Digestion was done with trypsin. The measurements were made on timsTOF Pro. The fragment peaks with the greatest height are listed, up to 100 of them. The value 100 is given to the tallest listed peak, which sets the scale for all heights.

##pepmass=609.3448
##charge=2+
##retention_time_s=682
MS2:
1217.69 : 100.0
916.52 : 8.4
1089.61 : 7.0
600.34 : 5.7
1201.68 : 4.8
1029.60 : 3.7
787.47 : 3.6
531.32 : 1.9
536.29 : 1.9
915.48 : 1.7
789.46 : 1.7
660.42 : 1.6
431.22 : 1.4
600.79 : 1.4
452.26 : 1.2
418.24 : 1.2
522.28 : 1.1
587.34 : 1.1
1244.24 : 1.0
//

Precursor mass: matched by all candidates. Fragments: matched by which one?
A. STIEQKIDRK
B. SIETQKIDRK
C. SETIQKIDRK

A
Matching b and y ions: 8 for A, 6 for B and 6 for C.

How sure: 99%
What each peak is: 1217.69 precursor+, 916.52 y7+, 600.34 precursor-H2O++, 1029.60 y8+, 787.47 y6+, 531.32 y4+, 536.29 b9++, 915.48 b8+, 431.22 b4+, 418.24 y3+